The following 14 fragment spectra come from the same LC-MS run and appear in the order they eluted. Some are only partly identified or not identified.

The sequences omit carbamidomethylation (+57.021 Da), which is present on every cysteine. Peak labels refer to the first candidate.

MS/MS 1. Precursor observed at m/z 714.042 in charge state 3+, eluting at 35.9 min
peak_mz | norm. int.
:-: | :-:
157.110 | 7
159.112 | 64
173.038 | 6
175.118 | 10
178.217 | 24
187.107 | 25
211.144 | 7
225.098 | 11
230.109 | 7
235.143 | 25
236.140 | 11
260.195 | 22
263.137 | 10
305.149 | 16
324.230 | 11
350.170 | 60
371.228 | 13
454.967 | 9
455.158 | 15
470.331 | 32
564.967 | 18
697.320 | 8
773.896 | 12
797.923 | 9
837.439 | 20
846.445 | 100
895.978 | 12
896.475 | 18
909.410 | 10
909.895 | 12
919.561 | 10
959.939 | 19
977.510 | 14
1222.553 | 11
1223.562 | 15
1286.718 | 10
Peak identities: y2 260.195, y4 470.331, y8 919.561, y14^2 797.923, y15^2 846.445, y16^2 895.978, y17^2 977.510, b2 187.107, b3 350.170, y15-H2O^2 837.439, a2 159.112, PL internal 211.144, VY-CO internal 235.143, VY internal 263.137, PLL internal 324.230, y16^2 iso1 896.475
Rank 1: SVYVPGN[+0.9840]HTHQASYKPLLK
Estimated confidence: 55%
Alternatives: SVYVPGNHTHQ[+0.9840]ASYKPLLK - 30%
The fragments leave the site open.
Protein's organism: Homo sapiens
Neutral mass: 2139.104 Da

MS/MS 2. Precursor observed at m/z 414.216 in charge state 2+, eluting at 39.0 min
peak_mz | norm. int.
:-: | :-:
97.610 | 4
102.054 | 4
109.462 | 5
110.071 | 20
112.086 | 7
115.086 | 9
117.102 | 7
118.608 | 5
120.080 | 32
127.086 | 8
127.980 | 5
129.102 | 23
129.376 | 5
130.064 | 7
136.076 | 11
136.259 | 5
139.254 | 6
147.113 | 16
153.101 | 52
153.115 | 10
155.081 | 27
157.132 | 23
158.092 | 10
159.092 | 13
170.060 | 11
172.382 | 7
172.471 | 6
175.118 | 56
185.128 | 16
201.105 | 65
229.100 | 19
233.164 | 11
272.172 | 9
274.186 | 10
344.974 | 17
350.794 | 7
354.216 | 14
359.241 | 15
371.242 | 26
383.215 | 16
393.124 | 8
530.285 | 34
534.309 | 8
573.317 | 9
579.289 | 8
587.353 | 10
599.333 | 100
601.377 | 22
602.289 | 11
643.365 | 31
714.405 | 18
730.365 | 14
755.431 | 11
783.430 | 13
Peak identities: y1 175.118, y2 274.186, y3 371.242, y5 599.333, y6 730.365, b2 229.100, y1-NH3 158.092, y3-NH3 354.216, a2 201.105, R-NH3 immonium 112.086
Rank 1: PMPMPVR
Estimated confidence: 95%
Calculated mass: 826.4194 Da
Explained intensity: 35%
Protein's organism: Homo sapiens
Neutral mass: 826.417 Da

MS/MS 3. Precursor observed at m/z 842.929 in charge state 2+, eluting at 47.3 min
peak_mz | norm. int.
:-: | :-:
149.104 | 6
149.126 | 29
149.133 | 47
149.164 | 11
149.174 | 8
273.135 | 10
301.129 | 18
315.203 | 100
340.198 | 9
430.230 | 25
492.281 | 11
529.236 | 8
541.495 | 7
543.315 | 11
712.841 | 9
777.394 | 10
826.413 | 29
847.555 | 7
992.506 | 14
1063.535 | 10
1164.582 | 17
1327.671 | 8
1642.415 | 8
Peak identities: y4 492.281, y10 992.506, y11 1063.535, y12 1164.582, y13 1327.671, y15-NH3^2 777.394, b3-NH3 340.198
Rank 1: LSRYTAGSASPTPTFK with an M+1 precursor
Estimated confidence: 85%
Calculated mass: 1682.8628 Da
Explained intensity: 19%
Protein's organism: Homo sapiens
Neutral mass: 1683.843 Da (M+1 peak)

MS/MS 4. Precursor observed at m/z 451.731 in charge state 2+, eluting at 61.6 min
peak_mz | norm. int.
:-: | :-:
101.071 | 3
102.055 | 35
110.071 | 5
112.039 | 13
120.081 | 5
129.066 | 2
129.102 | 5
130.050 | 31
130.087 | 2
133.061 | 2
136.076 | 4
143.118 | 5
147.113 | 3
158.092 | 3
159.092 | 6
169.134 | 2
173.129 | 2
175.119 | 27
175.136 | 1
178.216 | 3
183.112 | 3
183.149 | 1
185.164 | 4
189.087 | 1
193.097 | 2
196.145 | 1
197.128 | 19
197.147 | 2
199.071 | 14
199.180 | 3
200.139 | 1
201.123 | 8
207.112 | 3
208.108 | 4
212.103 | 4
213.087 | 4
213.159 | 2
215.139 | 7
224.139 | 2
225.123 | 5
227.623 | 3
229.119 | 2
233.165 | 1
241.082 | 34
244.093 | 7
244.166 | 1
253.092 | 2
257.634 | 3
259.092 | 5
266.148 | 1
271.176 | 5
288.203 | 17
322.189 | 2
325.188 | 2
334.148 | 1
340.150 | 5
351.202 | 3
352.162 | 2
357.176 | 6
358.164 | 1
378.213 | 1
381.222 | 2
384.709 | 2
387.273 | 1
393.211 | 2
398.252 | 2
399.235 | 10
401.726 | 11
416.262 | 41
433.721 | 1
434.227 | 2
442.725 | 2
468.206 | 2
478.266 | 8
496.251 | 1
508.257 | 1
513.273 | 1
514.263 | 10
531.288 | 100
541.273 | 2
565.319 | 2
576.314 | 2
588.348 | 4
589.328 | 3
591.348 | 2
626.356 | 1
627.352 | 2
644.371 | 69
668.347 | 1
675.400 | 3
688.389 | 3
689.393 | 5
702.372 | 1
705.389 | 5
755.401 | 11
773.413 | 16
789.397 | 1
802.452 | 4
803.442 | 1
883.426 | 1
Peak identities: y1 175.119, y2 288.203, y3 416.262, y4 531.288, y4^2 266.148, y5 644.371, y6 773.413, b2 259.092, y1-NH3 158.092, y2-NH3 271.176, y3-H2O 398.252, y3-NH3 399.235, y4-H2O 513.273, y4-NH3 514.263, y4-NH3^2 257.634, y5-H2O 626.356, y6-H2O 755.401, b2-H2O 241.082, a1 102.055, parent-H2O^2 442.725, ID-CO internal 201.123, ID internal 229.119, DQ internal 244.093, IDQ internal 357.176, Q immonium 101.071
Rank 1: EEIDQLR
Estimated confidence: 99%
Calculated mass: 901.4505 Da
Explained intensity: 60%
Protein's organism: Homo sapiens
Neutral mass: 901.447 Da

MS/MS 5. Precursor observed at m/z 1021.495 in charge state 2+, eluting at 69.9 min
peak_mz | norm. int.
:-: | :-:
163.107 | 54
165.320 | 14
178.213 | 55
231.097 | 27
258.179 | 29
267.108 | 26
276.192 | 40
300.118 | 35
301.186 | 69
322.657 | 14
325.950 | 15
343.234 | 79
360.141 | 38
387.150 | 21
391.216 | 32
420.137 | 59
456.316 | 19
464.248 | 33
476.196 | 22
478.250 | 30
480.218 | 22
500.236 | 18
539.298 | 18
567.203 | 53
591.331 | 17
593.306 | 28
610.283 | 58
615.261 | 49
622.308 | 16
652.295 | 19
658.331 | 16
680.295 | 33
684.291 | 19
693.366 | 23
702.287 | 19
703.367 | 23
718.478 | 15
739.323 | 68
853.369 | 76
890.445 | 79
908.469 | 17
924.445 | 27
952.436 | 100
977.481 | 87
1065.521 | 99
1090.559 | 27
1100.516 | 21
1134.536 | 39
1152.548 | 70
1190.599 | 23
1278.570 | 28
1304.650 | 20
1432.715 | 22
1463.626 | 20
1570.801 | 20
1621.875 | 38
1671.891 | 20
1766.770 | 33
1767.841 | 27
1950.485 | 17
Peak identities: none
Rank 1: no peptide assigned
Neutral mass: 2040.975 Da

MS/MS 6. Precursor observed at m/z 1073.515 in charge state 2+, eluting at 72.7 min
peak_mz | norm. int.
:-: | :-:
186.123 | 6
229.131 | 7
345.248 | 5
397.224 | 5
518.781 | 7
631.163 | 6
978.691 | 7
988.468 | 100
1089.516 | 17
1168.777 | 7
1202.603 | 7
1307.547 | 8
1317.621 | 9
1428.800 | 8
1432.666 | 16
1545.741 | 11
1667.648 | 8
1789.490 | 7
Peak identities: y10 988.468, y11 1089.516, y12 1202.603, y13 1317.621, y14 1432.666, y15 1545.741, b4-NH3 397.224
Rank 1: ARSVDALDDLTPPSTAESGSR with an M+1 precursor
Estimated confidence: 90%
Calculated mass: 2144.0346 Da
Explained intensity: 69%
Protein's organism: Homo sapiens
Neutral mass: 2145.015 Da (M+1 peak)

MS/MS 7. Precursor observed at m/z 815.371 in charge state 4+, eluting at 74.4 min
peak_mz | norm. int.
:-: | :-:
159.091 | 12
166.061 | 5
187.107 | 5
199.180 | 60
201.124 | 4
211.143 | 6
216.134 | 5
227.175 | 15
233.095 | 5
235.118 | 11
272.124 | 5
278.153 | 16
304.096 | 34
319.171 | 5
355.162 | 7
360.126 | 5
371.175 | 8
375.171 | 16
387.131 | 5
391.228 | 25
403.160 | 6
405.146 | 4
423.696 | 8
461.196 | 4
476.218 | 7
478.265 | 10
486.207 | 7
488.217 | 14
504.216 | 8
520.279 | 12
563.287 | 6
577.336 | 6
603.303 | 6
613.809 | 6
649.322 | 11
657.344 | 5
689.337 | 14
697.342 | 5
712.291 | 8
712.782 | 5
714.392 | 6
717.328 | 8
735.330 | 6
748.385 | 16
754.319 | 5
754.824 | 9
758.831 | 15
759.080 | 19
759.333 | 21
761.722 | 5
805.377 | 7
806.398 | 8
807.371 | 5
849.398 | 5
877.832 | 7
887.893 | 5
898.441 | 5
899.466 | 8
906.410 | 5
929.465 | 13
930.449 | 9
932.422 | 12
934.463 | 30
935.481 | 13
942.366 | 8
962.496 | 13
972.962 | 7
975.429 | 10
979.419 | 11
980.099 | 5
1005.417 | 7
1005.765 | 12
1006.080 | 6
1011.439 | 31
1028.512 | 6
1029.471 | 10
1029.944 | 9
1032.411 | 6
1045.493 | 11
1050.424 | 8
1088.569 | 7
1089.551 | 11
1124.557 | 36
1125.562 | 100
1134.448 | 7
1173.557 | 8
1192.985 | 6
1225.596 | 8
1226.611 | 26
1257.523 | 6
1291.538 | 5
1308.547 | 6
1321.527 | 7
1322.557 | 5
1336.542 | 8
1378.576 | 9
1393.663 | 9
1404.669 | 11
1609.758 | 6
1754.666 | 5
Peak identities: y2 278.153, y4 520.279, y5 649.322, y6 748.385, y7 934.463, y11 1393.663, y11^2 697.342, y13 1609.758, y13^2 805.377, y22^2 1321.527, y25^3 1011.439, y25^4 758.831, b2 227.175, a2 199.180, PHRPD internal 603.303, W immonium 159.091, y25^4 iso1 759.080, y25^4 iso2 759.333
Rank 1: ILPHRPDNEESCNSSEDESKWVEELMK
Estimated confidence: 90%
Calculated mass: 3257.4605 Da
Explained intensity: 27%
Protein's organism: Homo sapiens
Neutral mass: 3257.455 Da

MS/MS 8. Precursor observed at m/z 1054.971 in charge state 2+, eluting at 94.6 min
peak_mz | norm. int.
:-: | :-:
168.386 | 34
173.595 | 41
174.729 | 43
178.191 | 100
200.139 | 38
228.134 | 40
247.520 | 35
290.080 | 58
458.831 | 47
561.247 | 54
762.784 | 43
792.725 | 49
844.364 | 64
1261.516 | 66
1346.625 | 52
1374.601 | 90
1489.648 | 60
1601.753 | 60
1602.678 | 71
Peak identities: b5 561.247, b8 844.364, b12 1261.516, b13 1374.601, b15 1601.753, a13 1346.625
Rank 1: GEMSRPGEVCSALNLCESL
Estimated confidence: 90%
Calculated mass: 2107.9337 Da
Explained intensity: 37%
Protein's organism: Homo sapiens
Neutral mass: 2107.927 Da

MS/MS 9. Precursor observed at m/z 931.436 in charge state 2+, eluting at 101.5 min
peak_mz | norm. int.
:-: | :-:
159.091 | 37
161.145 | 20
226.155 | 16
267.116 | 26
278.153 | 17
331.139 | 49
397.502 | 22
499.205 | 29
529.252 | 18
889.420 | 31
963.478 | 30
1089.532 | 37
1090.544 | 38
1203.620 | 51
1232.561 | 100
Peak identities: y2 278.153, y8 963.478, y11 1232.561, b3 331.139, b4-H2O 499.205, W immonium 159.091
Rank 1: WGSWIGPDHDKFSAMK
Estimated confidence: 85%
Calculated mass: 1860.8617 Da
Explained intensity: 50%
Protein's organism: Homo sapiens
Neutral mass: 1860.857 Da

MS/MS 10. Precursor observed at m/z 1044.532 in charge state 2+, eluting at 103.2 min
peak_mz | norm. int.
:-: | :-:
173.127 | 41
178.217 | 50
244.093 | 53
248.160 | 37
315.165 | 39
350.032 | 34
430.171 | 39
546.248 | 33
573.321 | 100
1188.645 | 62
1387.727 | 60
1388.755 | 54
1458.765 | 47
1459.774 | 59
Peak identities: y2 248.160, y5 573.321, y11 1188.645, y13 1387.727, y14 1458.765, b3 315.165, a2 173.127, NE internal 244.093, NEW internal 430.171, y14 iso1 1459.774
Rank 1: SINEWAAQTTDGKLPEVTK
Estimated confidence: 90%
Calculated mass: 2087.0535 Da
Explained intensity: 76%
Protein's organism: Homo sapiens
Neutral mass: 2087.049 Da

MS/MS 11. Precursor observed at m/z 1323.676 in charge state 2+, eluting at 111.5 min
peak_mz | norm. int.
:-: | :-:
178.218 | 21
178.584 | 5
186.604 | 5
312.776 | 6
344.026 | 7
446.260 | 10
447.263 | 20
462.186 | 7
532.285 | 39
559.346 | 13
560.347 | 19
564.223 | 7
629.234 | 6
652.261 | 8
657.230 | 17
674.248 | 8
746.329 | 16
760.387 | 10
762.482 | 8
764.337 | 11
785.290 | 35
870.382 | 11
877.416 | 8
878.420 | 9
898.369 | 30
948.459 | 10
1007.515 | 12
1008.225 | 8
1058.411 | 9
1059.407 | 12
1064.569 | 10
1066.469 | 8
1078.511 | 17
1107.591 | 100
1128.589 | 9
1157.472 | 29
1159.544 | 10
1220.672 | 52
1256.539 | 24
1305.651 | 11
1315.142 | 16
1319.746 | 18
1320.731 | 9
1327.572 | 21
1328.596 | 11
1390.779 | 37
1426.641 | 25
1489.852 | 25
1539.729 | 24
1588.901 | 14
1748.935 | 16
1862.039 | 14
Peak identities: y10 1107.591, y11 1220.672, y13 1390.779, b4 447.263
Rank 1: FSVLMQMRFDGLLGFPGGFVDRR with an M+1 precursor
Estimated confidence: 55%
Neutral mass: 2645.337 Da (M+1 peak)

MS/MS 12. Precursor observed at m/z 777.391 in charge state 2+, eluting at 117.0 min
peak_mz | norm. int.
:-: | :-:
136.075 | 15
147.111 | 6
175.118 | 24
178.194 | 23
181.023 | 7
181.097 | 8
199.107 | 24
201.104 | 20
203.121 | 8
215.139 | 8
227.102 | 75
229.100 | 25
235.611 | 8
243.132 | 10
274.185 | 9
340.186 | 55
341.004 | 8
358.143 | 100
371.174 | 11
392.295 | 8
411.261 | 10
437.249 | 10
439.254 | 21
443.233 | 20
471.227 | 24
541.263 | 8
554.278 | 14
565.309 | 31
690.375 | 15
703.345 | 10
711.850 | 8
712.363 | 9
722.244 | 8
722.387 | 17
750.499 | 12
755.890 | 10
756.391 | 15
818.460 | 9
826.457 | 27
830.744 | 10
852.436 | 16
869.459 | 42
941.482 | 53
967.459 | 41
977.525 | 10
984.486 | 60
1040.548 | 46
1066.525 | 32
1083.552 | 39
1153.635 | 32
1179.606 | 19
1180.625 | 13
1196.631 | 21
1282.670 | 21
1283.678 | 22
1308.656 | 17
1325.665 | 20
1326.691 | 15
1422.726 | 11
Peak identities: y1 175.118, y2 274.185, y3 437.249, y4 565.309, y5 722.387, y6 869.459, y7 984.486, y8 1083.552, y9 1196.631, y10 1325.665, y11 1422.726, b2 229.100, b3 358.143, b4 471.227, y6-NH3 852.436, y7-NH3 967.459, y8-NH3 1066.525, y9-NH3 1179.606, y10-NH3 1308.656, y11-NH3^2 703.345, a2 201.104, a4 443.233, PE-CO internal 199.107, EL-CO internal 215.139, PE internal 227.102, EL internal 243.132, PEL internal 340.186, PELV internal 439.254, PELVD internal 554.278, Y immonium 136.075
Rank 1: MPELVDFR[+0.9840]QYVR
Estimated confidence: 90%
Calculated mass: 1552.7708 Da
Explained intensity: 65%
Protein's organism: Homo sapiens
Neutral mass: 1552.767 Da

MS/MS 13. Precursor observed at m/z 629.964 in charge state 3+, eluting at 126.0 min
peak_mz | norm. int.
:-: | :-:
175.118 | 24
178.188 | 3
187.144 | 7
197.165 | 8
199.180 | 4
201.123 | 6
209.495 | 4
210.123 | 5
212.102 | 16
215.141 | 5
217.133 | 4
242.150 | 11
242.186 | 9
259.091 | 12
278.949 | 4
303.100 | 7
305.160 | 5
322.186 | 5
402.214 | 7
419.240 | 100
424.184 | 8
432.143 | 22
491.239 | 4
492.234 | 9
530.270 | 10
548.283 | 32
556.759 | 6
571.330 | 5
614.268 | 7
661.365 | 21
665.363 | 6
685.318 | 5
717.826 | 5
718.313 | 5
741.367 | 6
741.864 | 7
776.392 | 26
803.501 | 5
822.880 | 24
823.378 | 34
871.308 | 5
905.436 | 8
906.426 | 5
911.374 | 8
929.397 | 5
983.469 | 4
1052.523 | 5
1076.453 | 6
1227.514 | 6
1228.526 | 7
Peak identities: y1 175.118, y2 322.186, y3 419.240, y3^2 210.123, y4 548.283, y5 661.365, y6 776.392, y7 905.436, y8 1052.523, y11^2 718.313, b2 242.186, b8 983.469, b8^2 492.234, b9^2 556.759, b10 1227.514, b10^2 614.268, y2-NH3 305.160, y3-NH3 402.214, y4-H2O 530.270, PN internal 212.102, FFE internal 424.184, b10 iso1 1228.526
Rank 1: KIPNPDFFEDLEPFR with an aluminium ion in place of three protons (+23.958 Da) (unlocalised)
Estimated confidence: 90%
Protein's organism: Homo sapiens
Neutral mass: 1886.870 Da

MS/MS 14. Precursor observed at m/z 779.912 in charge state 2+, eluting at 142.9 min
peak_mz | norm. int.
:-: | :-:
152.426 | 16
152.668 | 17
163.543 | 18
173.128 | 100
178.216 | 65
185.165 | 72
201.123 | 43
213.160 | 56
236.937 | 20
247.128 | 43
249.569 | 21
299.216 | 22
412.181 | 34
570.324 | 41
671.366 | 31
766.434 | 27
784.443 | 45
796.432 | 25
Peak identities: y2 247.128, b2 213.160, b6 671.366, b7 784.443, b7-H2O 766.434, a2 185.165, LS-CO internal 173.128, LS internal 201.123
Rank 1: VLELDTLVDNLSID
Estimated confidence: 90%
Calculated mass: 1557.8138 Da
Explained intensity: 60%
Protein's organism: Homo sapiens
Neutral mass: 1557.809 Da

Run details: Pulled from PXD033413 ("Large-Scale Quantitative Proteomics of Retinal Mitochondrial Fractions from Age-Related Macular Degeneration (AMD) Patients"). Sample: Homo sapiens. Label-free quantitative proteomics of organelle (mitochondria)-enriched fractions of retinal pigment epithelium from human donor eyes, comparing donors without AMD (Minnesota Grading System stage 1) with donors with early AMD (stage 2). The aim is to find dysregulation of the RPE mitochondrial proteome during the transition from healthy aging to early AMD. Experimental condition: material: retinal pigment epithelium, organelle-enriched fraction; clinical group: early AMD (Minnesota Grading System stage 2). The protease here was trypsin. Instrument of acquisition: Orbitrap Fusion Lumos.